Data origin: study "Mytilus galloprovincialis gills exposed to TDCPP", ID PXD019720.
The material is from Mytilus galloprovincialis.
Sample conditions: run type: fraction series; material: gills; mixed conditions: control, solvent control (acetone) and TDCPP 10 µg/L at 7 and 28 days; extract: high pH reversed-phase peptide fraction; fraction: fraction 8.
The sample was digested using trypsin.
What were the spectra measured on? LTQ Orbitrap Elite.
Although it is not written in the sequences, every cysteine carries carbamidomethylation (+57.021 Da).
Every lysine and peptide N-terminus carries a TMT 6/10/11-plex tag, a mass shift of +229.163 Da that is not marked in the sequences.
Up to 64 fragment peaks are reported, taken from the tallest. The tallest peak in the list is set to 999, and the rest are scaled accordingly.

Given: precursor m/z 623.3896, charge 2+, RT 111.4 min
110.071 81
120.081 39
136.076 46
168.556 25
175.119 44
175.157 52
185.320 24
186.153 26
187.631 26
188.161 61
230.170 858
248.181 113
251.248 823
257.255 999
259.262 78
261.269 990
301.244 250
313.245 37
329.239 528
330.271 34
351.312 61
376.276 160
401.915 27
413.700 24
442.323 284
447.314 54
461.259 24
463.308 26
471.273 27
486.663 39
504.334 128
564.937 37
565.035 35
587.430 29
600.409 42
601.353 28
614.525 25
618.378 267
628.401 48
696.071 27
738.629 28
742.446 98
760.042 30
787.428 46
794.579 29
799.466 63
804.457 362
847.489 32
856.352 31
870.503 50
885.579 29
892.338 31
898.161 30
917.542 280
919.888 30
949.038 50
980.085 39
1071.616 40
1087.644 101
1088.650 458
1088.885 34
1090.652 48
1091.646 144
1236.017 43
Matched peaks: 376.28 = y(1), 447.31 = y(2), 504.33 = y(3), 618.38 = y(4), 804.46 = y(5), 917.54 = y(6), 329.24 = b(1), 442.32 = b(2), 628.40 = b(3), 742.45 = b(4), 799.47 = b(5), 870.50 = b(6), 601.35 = y(4)-NH3, 787.43 = y(5)-NH3, 301.24 = a(1), 600.41 = a(3), 230.17 = whole tag
Proposed sequence: VIWNGAK
Probability: 99%
Modifications: only the fixed ones
Molecular formula: C53[13C]8H98N12[15N]2O13
Calculated monoisotopic mass: 1244.7647 Da
Precursor mass error: -0.0 ppm
Backbone bonds with an ion: 6 of 6
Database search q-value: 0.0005
Protein match: Methenyltetrahydrofolate synthase domain-containing protein (MGAL_10B085656, A0A8B6HRA5)
Protein positions: 473-479
Order not shown by the fragments: none